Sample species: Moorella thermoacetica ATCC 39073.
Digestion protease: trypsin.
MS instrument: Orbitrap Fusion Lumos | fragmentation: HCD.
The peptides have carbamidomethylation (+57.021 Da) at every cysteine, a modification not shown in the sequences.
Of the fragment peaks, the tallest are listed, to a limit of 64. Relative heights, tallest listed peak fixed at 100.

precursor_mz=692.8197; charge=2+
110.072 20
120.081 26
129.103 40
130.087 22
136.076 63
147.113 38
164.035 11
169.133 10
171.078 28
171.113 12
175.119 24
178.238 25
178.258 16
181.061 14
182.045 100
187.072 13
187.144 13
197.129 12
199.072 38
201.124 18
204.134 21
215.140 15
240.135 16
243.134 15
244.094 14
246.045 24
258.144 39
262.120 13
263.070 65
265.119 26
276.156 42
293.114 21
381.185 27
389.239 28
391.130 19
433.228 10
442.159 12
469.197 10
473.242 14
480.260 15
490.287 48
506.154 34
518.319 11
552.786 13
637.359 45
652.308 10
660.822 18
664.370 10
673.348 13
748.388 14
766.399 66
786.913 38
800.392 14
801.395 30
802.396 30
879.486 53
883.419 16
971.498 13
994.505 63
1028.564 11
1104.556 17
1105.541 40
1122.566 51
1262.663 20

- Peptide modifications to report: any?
  Yes, the peptide carries oxidation on M2.

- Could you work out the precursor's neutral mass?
  Neutral mass: 1383.625 Da; formula: (m/z − 1.00728) × 2.

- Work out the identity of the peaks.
  147.113 = y1; 276.156 = y2; 389.239 = y3; 490.287 = y4; 637.359 = y5; 766.399 = y6; 879.486 = y7; 994.505 = y8; 1122.566 = y9; 263.070 = b2; 391.130 = b3; 506.154 = b4; 129.103 = y1-H2O; 130.087 = y1-NH3; 258.144 = y2-H2O; 748.388 = y6-H2O; 1104.556 = y9-H2O; 1105.541 = y9-NH3; 552.786 = y9-H2O++; 199.072 = b2-CH4SO; 442.159 = b4-CH4SO; 660.822 = precursor-CH4SO++; 187.144 = TI-CO internal; 197.129 = TI-H2O internal; 215.140 = TI internal; 243.134 = IE internal; 244.094 = QD internal; 120.081 = immonium F

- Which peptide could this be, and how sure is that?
  DM[+15.9949]QDIEFTIEK
ID confidence: 0.99

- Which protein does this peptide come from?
  Pyruvate, phosphate dikinase (Moth_0607, Q2RKV2), residues 319 to 329; it is shared, with other genes numbering 1.

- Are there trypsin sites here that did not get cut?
  Count: 0.

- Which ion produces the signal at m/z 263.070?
  m/z 263.070 is b2: the first 2 residues (DM), charge 1+.

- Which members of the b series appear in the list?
  b2, b3 and b4.